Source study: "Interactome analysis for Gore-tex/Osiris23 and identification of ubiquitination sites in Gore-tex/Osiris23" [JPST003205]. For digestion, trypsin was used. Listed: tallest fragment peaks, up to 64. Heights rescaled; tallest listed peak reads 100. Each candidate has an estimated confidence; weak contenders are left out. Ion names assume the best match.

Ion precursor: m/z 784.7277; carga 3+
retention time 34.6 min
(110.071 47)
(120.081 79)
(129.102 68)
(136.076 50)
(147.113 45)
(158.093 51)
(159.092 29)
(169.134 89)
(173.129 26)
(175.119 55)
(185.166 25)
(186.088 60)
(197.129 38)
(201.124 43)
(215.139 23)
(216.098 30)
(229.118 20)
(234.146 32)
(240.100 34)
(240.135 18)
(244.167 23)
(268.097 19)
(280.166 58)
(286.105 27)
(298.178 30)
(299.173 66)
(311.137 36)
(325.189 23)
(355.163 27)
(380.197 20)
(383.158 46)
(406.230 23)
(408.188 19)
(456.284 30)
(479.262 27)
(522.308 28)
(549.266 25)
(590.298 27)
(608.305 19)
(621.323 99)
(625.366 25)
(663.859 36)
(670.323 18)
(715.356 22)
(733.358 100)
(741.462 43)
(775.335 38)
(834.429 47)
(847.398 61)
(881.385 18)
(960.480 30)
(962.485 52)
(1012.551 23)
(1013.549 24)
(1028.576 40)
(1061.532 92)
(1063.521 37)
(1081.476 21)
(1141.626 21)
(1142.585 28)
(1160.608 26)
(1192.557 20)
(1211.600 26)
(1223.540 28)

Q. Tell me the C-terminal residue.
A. K, that is, lysine.

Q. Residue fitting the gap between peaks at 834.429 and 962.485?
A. A residue mass of 128.059, that of glutamine (Q), matches the observed gap of 128.056.

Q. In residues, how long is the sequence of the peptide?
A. Length: 21 residues.

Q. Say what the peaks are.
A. 120.08: imm. F | 129.10: y1-H2O | 147.11: y1 | 158.09: a2 | 186.09: b2 | 201.12: y2-NH3 | 299.17: b3 | 406.23: y4 | 621.32: y6 | 670.32: y12++ | 834.43: y8 | 962.49: y9 | 1063.52: y10 | 1142.59: b10

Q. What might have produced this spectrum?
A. {"NALLDKTEQEFTQNVSQSTAK": 0.99}

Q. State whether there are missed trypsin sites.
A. The count is 1, after K6.

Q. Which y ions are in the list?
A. y1, y4, y6, y8, y9, y10 and y12.

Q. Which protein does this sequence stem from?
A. Eukaryotic translation initiation factor 4G1, isoform B (eIF4G1, A8DZ29), residues 1088 to 1108.

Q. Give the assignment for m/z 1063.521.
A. mz=1063.521; ion=y10; description=the last 10 residues (TQNVSQSTAK), charge 1+